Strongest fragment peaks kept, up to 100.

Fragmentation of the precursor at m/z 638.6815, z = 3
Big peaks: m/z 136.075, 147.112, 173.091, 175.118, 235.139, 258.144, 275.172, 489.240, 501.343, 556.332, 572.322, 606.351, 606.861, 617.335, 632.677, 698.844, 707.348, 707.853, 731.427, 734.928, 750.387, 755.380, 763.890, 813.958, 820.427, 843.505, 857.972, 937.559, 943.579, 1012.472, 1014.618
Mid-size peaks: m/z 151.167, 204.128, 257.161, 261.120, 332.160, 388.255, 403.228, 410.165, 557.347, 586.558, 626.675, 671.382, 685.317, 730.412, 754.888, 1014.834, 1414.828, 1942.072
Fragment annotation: 147.112 y1 +K, 275.172 y2 +Q, 388.255 y3 +I, 501.343 y4 +L, 606.351 y11++, 734.928 y13++ +KE, 813.958 y15++ +GT, 707.348 b14++, 763.890 b15++ +L, 820.427 b16++ +I, 257.161 y2-H2O, 258.144 y2-NH3, 685.317 b7-H2O, 698.844 b14-NH3++, 754.888 b15-H2O++, 755.380 b15-NH3++, 173.091 a2, 632.677 parent-H2O+++, 707.853 b14++ M+1
ID: EASGTKEPGRITADLIQK
Chance of being right: 90%
PTMs: none | Calculated mass: 1913.0218 Da | Precursor error: +0.5 ppm | Intensity explained: 46% | Protein: 2-oxoglutarate dehydrogenase E1 component (sucA, A0ABM5LXN8) | Measured neutral mass: 1913.023 Da
Further peaks fit a co-eluting peptide: YPAVILKGEGAR/2 at m/z 637.37, with 175.118 y1, 261.120 b2, 332.160 b3, 489.240 y5, 617.335 y6, 730.412 y7, 843.505 y8

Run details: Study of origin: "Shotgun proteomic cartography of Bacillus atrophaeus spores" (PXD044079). organism=Bacillus atrophaeus ATCC 9372. Cleavage enzyme: trypsin. The measurements were made on Q Exactive HF.